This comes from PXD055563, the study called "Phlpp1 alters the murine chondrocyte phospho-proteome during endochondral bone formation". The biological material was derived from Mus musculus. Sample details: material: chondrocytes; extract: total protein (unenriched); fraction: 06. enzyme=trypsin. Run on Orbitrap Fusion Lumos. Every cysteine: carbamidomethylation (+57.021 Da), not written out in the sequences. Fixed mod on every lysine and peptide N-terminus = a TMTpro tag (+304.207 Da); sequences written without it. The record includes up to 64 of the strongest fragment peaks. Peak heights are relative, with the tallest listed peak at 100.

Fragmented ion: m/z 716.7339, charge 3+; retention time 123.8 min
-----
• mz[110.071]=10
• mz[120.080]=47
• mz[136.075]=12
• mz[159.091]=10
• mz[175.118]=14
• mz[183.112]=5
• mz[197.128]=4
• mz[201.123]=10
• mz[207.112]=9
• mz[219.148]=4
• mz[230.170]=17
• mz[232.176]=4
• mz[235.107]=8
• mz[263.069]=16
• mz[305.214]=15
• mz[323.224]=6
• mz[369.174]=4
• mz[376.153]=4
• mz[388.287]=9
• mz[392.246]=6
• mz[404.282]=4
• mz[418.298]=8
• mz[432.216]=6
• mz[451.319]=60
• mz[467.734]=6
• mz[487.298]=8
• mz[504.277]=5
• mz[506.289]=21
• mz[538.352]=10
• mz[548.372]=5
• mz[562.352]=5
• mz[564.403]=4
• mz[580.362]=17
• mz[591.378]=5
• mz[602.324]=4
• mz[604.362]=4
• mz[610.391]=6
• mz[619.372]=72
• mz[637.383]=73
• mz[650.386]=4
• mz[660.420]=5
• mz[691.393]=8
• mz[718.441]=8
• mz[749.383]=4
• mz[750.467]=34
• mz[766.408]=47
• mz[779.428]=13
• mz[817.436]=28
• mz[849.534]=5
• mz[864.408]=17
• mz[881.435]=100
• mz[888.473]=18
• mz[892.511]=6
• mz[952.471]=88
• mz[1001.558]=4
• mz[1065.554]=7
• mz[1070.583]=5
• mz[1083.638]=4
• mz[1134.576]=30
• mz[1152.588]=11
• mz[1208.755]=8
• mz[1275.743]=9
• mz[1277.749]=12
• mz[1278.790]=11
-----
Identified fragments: imm. F 120.080, int. IS-H2O 183.112, int. IS 201.123, int. SF-CO 207.112, int. SF 235.107, int. M[Oxidation]D 263.069, cleaved tag 305.214, int. LM[Oxidation]D 376.153, b1 392.246, y1 451.319, b2 506.289, y2-H2O 562.352, y2 580.362, a3 591.378, b3 619.372, y3 637.383, b4-NH3 749.383, y4 750.467, b4 766.408, b5-CH4SO 817.436, y5 849.534, b5-NH3 864.408, b5 881.435, b6-CH4SO 888.473, b6 952.471, b7-CH4SO 1001.558, b7 1065.554, y7 1083.638, b8-H2O 1134.576, b8 1152.588
Best hit: SNLM[Oxidation]DAISFVLGEK - 99%
Mods: oxidation on M4
Share of listed intensity explained: 75%
Residues whose order the peaks leave open: none